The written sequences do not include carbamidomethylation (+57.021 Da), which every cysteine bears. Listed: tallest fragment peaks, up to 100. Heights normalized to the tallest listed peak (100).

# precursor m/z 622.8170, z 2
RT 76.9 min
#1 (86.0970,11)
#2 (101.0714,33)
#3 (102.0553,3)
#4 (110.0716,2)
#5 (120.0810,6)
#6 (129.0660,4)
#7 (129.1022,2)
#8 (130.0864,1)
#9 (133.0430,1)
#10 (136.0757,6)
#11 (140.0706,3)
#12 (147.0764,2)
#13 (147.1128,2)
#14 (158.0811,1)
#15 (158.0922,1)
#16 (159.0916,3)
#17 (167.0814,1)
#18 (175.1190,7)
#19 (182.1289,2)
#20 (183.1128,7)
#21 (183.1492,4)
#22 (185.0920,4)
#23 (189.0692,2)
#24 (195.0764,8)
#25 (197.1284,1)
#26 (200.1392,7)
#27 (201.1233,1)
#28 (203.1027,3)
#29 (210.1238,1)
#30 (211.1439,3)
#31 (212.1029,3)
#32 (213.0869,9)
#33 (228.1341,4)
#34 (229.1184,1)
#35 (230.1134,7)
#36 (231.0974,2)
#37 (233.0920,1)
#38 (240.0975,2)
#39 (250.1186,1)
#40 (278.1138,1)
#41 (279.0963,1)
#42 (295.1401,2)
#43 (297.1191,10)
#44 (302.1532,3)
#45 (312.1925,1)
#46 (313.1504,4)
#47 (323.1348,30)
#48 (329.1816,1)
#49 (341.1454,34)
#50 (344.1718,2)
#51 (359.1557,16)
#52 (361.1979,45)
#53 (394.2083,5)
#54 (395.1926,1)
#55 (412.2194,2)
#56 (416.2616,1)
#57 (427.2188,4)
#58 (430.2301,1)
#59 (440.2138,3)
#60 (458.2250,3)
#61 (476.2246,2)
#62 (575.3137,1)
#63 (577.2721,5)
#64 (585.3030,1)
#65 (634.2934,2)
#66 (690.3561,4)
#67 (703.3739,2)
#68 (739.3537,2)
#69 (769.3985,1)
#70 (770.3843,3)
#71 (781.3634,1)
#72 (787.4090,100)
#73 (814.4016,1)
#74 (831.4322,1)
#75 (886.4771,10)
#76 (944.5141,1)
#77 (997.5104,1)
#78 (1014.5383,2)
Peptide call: ETQVPLTDWR - 99%
Elemental formula: C55H85N15O18; Calculated mass: 1243.6197 Da; Residues whose order the peaks leave open: E1-T2
Annotation:
175.1190,y1
361.1979,y2
476.2246,y3
577.2721,y4
690.3561,y5
787.4090,y6
394.2083,y6++
886.4771,y7
1014.5383,y8
231.0974,b2
359.1557,b3
458.2250,b4
158.0922,y1-NH3
344.1718,y2-NH3
770.3843,y6-NH3
997.5104,y8-NH3
213.0869,b2-H2O
341.1454,b3-H2O
440.2138,b4-H2O
102.0553,a1
203.1027,a2
430.2301,a4
183.1492,int. PL-CO
197.1284,int. VP
200.1392,int. QV-CO
211.1439,int. PL
212.1029,int. TQ-H2O
228.1341,int. QV
230.1134,int. TQ
312.1925,int. PLT
329.1816,int. TQV
427.2188,int. PLTD
86.0970,immonium L/I
101.0714,immonium Q
159.0916,immonium W

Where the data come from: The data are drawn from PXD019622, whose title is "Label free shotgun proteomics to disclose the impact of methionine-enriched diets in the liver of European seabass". The sample derives from Dicentrarchus labrax. Sample conditions: material: liver; time: 85 days of feeding. Peptides were produced with trypsin as the protease. The instrument was Q Exactive.